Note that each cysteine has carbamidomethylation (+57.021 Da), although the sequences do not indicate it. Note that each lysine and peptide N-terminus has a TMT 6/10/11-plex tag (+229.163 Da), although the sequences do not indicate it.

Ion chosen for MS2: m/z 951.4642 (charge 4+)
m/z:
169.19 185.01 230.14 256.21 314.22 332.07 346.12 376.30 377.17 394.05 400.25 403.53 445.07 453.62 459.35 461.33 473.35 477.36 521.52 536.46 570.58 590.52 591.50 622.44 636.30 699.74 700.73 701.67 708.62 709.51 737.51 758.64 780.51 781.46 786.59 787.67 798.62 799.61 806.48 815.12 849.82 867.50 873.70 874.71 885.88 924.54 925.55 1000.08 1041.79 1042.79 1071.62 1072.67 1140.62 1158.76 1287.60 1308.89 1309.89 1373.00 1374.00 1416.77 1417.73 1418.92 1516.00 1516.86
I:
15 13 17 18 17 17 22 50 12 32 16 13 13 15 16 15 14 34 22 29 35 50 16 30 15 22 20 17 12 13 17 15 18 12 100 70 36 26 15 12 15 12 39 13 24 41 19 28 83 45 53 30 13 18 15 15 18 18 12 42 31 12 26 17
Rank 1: NDYGTSGFSEEVLYYTSGCAPSM(+15.99)PASPVLTK, probability 99%
Modified residues: oxidation on M23
Molecular formula: C162[13C]8H258N36[15N]2O56S2
Precursor error: +3.1 ppm
Explained intensity: 55%
Bond coverage: 17 of 30
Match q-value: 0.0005
Protein: Fibronectin type-III domain-containing protein 3A (FNDC3A, Q9Y2H6)
Location: 447-477
Precursor neutral mass: 3801.828 Da
Order taken from the database: N1-D2, G4-T5, Y14-M23, P24-A25, P27-V28
Peak annotations:
- y5, 786.59
- y8, 1041.79
- b8, 1071.62
- y3, 590.52
- y1, 376.30
- y8 iso1, 1042.79
- b11, 1416.77
- b7, 924.54
- y6, 873.70
- y2, 477.36
- y5 2+, 394.05
- b11 iso1, 1417.73
- b8 iso1, 1072.67
- b3, 622.44
- y8 2+, 521.52
- b7 iso1, 925.55
- b5, 780.51
- b9, 1158.76
- y11 or b23-H2O 2+, 1373.00
- b2, 459.35
- y3 iso1, 591.50
- b12 2+, 758.64
- b10, 1287.60
- b9-H2O, 1140.62
- y1 iso1, 377.17
- b6, 867.50
- b13 2+, 815.12

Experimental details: The biological material was derived from Homo sapiens. The protein sample was treated with trypsin for digestion. Acquisition details: instrument Orbitrap Fusion, fragmentation HCD. Fragment m/z values are accurate only to about 0.5.